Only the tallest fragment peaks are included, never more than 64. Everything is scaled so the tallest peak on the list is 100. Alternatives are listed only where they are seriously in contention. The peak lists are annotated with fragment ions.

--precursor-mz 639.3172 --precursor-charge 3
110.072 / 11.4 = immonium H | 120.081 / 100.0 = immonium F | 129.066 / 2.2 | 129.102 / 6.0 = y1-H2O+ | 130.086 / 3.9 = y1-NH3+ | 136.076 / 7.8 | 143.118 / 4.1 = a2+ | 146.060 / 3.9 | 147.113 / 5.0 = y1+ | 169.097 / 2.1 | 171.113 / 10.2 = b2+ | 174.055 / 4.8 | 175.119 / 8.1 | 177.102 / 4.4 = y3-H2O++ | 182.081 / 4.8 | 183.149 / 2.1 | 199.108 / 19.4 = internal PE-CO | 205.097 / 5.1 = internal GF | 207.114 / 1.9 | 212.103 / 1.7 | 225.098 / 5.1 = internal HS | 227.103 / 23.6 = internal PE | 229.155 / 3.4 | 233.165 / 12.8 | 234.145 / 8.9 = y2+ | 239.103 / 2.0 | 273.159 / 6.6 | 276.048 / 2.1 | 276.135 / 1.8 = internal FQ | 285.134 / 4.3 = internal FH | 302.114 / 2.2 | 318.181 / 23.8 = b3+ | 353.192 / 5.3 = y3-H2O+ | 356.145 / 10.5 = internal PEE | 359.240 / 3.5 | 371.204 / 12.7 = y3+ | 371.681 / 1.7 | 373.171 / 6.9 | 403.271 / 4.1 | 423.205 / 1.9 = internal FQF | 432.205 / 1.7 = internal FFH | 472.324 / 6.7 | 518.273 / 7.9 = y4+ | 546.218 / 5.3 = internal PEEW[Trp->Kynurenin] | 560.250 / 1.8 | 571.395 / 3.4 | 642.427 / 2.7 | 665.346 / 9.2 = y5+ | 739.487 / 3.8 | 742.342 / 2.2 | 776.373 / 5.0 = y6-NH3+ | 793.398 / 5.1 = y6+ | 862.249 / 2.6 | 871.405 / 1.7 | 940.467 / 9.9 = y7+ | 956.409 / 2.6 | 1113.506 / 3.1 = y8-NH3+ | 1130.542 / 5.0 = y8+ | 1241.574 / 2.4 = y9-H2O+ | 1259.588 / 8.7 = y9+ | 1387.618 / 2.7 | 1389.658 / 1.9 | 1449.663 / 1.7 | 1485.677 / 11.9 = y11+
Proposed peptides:
1. LGFIPEEW[Trp->Kynurenin]FQFFHSK | 0.45
2. LGFLPEEW[Trp->Kynurenin]FQFFHSK | 0.45
Measured neutral mass: 1914.930 Da

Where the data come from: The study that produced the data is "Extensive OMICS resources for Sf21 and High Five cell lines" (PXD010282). Species in the dataset: Spodoptera frugiperda and Trichoplusia ni. The sample: strain: Sf21; material: cells; extract: tryptic peptides, high pH reversed-phase prefractionated; method: MaxQuant Andromeda peak list, HCD FTMS. Digest: trypsin. Where isotope peaks gave a fragment's charge, it was converted to its singly charged m/z.